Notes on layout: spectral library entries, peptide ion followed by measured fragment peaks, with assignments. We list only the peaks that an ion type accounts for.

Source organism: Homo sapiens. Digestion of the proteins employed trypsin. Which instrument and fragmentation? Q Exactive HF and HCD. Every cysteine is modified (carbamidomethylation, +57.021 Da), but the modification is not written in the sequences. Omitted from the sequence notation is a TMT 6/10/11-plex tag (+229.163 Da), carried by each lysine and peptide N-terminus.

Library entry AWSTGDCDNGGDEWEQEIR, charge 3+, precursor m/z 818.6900
133.0430 316 C(cam) immonium
158.0923 307 y1-NH3
159.0916 782 W immonium
172.0716 202 internal NG
173.0556 129 internal GD
175.1189 999 y1
230.0771 145 internal DN
230.1702 866 whole tag
240.0977 246 internal EQ-H2O
245.0768 113 internal DE
258.1083 178 internal EQ
271.1763 92 y2-NH3
273.2121 224 a1
276.0646 168 internal DC
288.2028 778 y2
301.2070 770 b1
417.2454 232 y3
459.2914 194 a2
487.2864 620 b2
528.2781 122 y4-NH3
545.3041 483 y4
546.3241 97 a3
556.3078 211 b3-H2O
574.3187 532 b3
647.3701 99 a4
656.3350 141 y5-H2O
674.3464 487 y5
675.3658 172 b4
732.3874 224 b5
847.4142 675 b6
860.4254 554 y6
971.4573 179 y7-H2O
989.4694 239 y7
1104.5005 110 y8
1122.4725 169 b8
1161.5157 130 y9
1218.5387 148 y10
Assignment confidence: secure